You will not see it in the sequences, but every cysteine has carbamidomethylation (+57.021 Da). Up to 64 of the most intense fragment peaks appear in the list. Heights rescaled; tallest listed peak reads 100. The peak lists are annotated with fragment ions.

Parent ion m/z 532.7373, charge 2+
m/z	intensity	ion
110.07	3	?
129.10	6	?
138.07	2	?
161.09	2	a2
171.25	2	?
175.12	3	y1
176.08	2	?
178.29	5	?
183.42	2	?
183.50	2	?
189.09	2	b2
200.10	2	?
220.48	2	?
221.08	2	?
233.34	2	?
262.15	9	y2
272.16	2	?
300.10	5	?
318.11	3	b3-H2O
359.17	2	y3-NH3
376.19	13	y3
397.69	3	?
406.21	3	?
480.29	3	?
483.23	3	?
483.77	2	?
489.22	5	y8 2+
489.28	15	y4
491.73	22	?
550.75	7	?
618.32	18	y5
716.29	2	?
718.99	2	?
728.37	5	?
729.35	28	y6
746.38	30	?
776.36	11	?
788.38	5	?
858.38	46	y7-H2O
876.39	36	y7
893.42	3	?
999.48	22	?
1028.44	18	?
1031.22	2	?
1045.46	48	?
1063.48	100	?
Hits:
1. STM[+15.9949]Q[-17.0265]ELNSR | moderate, 75%
2. anything else | very weak, 25%
Precursor neutral mass: 1063.460 Da

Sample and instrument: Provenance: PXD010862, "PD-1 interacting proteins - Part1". The biological material was derived from Mus musculus. Conditions of this sample: material: CD4+ effector T cells; extract: Strep-Tactin affinity purification of PD-1 complexes. Protease: trypsin. Data were collected on Orbitrap Fusion Lumos. Charge deconvolution was applied to those fragments whose charge was readable.